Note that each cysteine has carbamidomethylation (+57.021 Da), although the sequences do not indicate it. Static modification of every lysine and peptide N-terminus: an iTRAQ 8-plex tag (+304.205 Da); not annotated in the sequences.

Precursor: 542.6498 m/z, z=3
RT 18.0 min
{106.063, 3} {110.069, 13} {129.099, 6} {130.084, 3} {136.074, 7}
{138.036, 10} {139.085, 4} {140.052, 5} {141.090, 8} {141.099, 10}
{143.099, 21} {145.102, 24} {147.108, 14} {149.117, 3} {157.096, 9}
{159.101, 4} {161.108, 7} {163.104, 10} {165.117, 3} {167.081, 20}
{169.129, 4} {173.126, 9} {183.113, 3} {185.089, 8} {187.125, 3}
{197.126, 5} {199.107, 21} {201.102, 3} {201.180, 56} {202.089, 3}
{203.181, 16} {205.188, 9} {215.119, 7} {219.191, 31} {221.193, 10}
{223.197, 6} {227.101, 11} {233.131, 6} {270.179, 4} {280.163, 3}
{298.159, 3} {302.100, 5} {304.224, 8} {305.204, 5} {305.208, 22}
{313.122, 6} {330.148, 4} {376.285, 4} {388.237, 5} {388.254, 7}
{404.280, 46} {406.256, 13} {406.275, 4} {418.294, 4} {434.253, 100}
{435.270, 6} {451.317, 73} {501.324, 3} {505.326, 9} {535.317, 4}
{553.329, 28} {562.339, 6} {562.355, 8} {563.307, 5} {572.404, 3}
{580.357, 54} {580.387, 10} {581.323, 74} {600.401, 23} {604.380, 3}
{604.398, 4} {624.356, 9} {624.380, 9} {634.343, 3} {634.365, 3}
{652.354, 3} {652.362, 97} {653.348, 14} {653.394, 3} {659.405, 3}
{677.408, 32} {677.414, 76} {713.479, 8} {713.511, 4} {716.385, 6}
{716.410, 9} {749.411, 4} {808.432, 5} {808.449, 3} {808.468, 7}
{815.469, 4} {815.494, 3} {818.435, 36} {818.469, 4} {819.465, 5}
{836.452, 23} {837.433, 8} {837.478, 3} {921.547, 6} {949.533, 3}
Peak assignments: 199.107 -> int. PE-CO | 227.101 -> int. PE | 406.256 -> a1 | 434.253 -> b1 | 451.317 -> y1 | 553.329 -> a2 | 562.355 -> y2-H2O | 563.307 -> b2-H2O | 580.357 -> y2 | 581.323 -> b2 | 624.356 -> a3 | 634.343 -> b3-H2O | 652.362 -> b3 | 659.405 -> y3-H2O | 677.414 -> y3 | 749.411 -> b4 | 808.449 -> a5 | 818.435 -> b5-H2O | 836.452 -> b5 | 949.533 -> b6
Candidate sequences:
1. EFAPSIPEK	99%
Molecular formula: C61[13C]14H120N16[15N]2O21
Precursor mass error: -0.6 ppm
Backbone bonds with an ion: 8 of 8
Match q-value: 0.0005
Neutral mass: 1624.928 Da

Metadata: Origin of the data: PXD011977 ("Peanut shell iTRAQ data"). The sample material stems from Arachis hypogaea. Sample details: run type: fraction series; material: shell; extract: high-pH reversed-phase peptide fraction; itraq channels: mixed treatment conditions. Enzymatic digestion was performed using trypsin. Spectra from TripleTOF 5600.